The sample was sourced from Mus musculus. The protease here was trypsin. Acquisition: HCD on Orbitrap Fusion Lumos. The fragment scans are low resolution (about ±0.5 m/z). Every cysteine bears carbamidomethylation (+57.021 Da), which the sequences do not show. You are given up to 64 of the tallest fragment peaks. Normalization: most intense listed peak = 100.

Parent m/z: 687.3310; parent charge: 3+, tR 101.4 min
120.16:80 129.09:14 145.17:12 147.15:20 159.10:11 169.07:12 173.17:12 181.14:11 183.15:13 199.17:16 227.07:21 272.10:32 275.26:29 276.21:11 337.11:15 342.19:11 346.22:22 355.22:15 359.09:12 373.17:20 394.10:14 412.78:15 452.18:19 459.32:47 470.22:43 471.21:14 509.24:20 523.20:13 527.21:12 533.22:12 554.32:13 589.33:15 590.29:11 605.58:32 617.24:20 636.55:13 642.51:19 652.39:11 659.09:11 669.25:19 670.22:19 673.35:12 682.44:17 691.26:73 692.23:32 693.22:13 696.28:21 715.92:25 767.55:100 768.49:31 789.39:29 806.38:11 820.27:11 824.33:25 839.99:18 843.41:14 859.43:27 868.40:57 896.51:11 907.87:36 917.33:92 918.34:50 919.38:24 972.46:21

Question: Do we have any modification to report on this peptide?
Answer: No, nothing to report.

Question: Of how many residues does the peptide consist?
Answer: 19 residues long.

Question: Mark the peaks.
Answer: 767.55 (y(13)++); 917.33 (y(8)); 120.16 (Imm-F); 691.26 (y(6)); 868.40 (b(9)); 918.34 (y(8) iso1); 459.32 (y(8)++); 692.23 (y(6) iso1); 346.22 (y(6)++); 147.15 (y(1)); 509.24 (b(6)-H2O); 670.22 (y(11)++); 129.09 (y(1)-H2O); 394.10 (y(3)); 523.20 (y(4)); 673.35 (y(6)-H2O); 173.17 (b(2)); 527.21 (b(6)); 820.27 (y(7))

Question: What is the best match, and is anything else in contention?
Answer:
#1 TAPASVPPFQFPEPAESCK (confidence 99%)

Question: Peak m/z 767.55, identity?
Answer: m/z 767.55 = y(13)++; the last 13 residues (PPFQFPEPAESCK), charge 2+.